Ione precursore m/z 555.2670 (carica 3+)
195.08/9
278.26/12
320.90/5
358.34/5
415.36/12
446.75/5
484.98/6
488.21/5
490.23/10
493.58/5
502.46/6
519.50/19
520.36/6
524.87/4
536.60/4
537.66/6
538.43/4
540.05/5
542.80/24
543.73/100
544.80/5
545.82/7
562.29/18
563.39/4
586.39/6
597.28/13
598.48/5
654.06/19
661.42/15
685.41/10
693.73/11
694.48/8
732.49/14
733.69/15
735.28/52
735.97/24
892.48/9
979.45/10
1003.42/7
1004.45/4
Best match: GHYNNVSC(+57.02)AVFHPR(+6.02)
Probability: 99%
Modified residues: carbamidomethylation on C8 and a heavy SILAC label on R14 | Formula: C66[13C]6H104N24O20S | Matched intensity: 54% | Bonds covered: 11 of 13 | Protein match: Coatomer subunit alpha (Copa, Q8CIE6) | Residues: 247-260 | Stretches of unproven order: G1-H2, P13-R14
Marked peaks:
195.08/9 [b2]
278.26/12 [y2]
320.90/5 [none]
358.34/5 [none]
415.36/12 [y3]
446.75/5 [y7^2+]
484.98/6 [none]
488.21/5 [none]
490.23/10 [y8^2+]
493.58/5 [none]
502.46/6 [b9^2+]
519.50/19 [none]
520.36/6 [none]
524.87/4 [none]
536.60/4 [none]
537.66/6 [none]
538.43/4 [none]
540.05/5 [y9^2+]
542.80/24 [b10-H2O^2+]
543.73/100 [none]
544.80/5 [none]
545.82/7 [none]
562.29/18 [y4]
563.39/4 [y4 M+1]
586.39/6 [b5]
597.28/13 [y10^2+]
598.48/5 [none]
654.06/19 [y11^2+]
661.42/15 [y5]
685.41/10 [b6]
693.73/11 [b12^2+]
694.48/8 [none]
732.49/14 [y6]
733.69/15 [none]
735.28/52 [y12^2+]
735.97/24 [none]
892.48/9 [y7]
979.45/10 [y8]
1003.42/7 [b9]
1004.45/4 [b9 M+1]

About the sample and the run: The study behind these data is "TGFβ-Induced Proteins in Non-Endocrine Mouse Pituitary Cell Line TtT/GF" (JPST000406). Species sampled: Mus musculus. Experimental condition: strain: TtT/GF; material: cultured cells; silac mix: vehicle (light) and SB431542 TGFβ receptor I inhibitor (heavy); fraction: fraction 14. Peptides were generated by digestion with trypsin. Instrument = LTQ Orbitrap. Fragment tolerance: 0.5 m/z.